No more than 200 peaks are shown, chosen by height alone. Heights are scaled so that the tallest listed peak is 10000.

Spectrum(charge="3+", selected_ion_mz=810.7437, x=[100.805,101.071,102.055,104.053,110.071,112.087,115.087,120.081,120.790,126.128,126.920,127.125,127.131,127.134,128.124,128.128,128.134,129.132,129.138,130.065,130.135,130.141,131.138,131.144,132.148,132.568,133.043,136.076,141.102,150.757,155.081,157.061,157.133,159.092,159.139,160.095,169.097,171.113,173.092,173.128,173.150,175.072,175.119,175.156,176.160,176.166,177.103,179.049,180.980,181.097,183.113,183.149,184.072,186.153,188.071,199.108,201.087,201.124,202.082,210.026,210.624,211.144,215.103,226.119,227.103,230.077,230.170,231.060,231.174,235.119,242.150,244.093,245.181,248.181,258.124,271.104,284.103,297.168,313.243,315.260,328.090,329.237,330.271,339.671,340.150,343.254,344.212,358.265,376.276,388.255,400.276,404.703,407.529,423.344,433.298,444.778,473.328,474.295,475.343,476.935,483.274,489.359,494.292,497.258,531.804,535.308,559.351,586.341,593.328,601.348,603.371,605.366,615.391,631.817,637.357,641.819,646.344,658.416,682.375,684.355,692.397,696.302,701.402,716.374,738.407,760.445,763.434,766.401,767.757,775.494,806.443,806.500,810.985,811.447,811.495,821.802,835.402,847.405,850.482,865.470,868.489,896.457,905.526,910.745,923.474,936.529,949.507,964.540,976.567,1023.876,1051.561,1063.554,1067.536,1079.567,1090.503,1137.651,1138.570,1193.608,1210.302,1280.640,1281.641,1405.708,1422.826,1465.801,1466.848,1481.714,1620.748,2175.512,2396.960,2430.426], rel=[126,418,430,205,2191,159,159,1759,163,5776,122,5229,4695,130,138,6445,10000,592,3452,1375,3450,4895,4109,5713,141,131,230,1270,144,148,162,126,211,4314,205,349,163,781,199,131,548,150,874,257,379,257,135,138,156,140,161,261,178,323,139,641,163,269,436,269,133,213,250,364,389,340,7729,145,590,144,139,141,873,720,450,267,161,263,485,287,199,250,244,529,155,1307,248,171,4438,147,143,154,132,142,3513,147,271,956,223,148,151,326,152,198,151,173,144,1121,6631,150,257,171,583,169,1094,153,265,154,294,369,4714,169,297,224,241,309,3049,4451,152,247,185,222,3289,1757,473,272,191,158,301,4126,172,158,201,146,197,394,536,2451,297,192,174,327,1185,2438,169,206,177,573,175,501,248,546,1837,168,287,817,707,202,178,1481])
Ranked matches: {"(tmt)-LMYEVVDNSSNWAVC(cam)GK(tmt)": 0.99}
Matched intensity: 73% | Backbone bonds with an ion: 16 of 16 | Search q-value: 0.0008 | Precursor neutral mass: 2429.209 Da | Stretches of unproven order: none
Assignments: 102.055 = Imm-E, 104.053 = Imm-M, 126.128 = tag reporter, 127.125 = tag reporter, 127.131 = tag reporter, 127.134 = tag reporter, 128.124 = tag reporter, 128.128 = tag reporter, 128.134 = tag reporter, 129.132 = tag reporter, 129.138 = tag reporter, 130.135 = tag reporter, 130.141 = tag reporter, 131.138 = tag reporter, 131.144 = tag reporter, 132.148 = tag reporter iso1, 133.043 = Imm-C(cam), 136.076 = Imm-Y, 157.061 = int SS-H2O, 159.092 = Imm-W, 160.095 = Imm-W iso1, 171.113 = int AV, 175.072 = int SS, 184.072 = int NS-H2O, 202.082 = int NS, 215.103 = int VD, 230.077 = int DN, 230.170 = cleaved tag, 231.174 = cleaved tag iso1, 258.124 = int WA, 297.168 = y3 2+, 315.260 = a1, 343.254 = b1, 358.265 = y1-H2O, 376.276 = y1, 433.298 = y2, 474.295 = b2, 593.328 = y3, 637.357 = b3, 692.397 = y4, 738.407 = a4, 763.434 = y5, 766.401 = b4, 865.470 = b5, 949.507 = y6, 964.540 = b6, 1063.554 = y7, 1079.567 = b7, 1193.608 = b8, 1280.640 = b9, 1281.641 = b9 iso1, 1481.714 = b11

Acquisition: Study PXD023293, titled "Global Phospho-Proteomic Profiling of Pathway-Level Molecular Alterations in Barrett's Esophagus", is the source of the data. The sample was obtained from Homo sapiens. The sample: material: esophageal biopsy; multiplexed: Barrett's esophagus, paired adjacent normal and non-Barrett's control biopsies. Peptides were produced with trypsin as the protease. The mass spectrometer used for acquisition was Q Exactive HF-X. Fragments with a clear isotope pattern were recalculated as singly charged ions.